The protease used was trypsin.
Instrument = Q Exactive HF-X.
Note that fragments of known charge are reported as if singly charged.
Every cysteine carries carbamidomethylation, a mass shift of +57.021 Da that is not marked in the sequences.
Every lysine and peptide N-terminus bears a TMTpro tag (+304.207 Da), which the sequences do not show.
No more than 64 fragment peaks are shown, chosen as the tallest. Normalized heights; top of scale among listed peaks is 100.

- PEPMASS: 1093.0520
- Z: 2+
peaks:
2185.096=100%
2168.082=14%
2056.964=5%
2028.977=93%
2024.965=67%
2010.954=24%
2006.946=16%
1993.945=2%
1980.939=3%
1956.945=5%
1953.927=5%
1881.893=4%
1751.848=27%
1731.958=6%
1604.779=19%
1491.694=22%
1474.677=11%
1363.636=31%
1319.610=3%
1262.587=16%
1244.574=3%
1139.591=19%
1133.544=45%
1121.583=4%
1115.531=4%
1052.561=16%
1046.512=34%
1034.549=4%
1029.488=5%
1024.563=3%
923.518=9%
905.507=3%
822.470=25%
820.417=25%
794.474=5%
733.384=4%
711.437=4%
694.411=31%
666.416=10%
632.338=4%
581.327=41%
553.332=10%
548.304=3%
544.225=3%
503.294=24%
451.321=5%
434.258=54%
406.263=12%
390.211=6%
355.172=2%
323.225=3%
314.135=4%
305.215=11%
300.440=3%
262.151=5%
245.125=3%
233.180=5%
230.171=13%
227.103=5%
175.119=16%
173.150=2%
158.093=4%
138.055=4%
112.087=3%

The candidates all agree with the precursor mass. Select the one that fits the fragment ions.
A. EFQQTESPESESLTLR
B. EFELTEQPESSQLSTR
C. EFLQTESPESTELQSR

(C)
Matched b and y ions by option: 6 for A, 6 for B and 21 for C.

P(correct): 0.99
Fragment ions:
| m/z | ion |
|---|---|
| 112.087 | imm R-NH3 |
| 158.093 | y1-NH3 |
| 175.119 | y1 |
| 227.103 | internal PE |
| 245.125 | y2-NH3 |
| 262.151 | y2 |
| 305.215 | whole tag |
| 314.135 | internal ESP |
| 390.211 | y3 |
| 406.263 | a1 |
| 434.258 | b1 |
| 503.294 | y4 |
| 544.225 | internal PESTE |
| 553.332 | a2 |
| 581.327 | b2 |
| 632.338 | y5 |
| 666.416 | a3 |
| 694.411 | b3 |
| 733.384 | y6 |
| 794.474 | a4 |
| 820.417 | y7 |
| 822.470 | b4 |
| 905.507 | b5-H2O |
| 923.518 | b5 |
| 1024.563 | a6 |
| 1029.488 | y9-NH3 |
| 1034.549 | b6-H2O |
| 1046.512 | y9 |
| 1052.561 | b6 |
| 1115.531 | y10-H2O |
| 1121.583 | b7-H2O |
| 1133.544 | y10 |
| 1139.591 | b7 |
| 1244.574 | y11-H2O |
| 1262.587 | y11 |
| 1363.636 | y12 |
| 1474.677 | y13-NH3 |
| 1491.694 | y13 |
| 1604.779 | y14 |
| 1751.848 | y15 |
| 1993.945 | b15-NH3 |
| 2185.096 | p |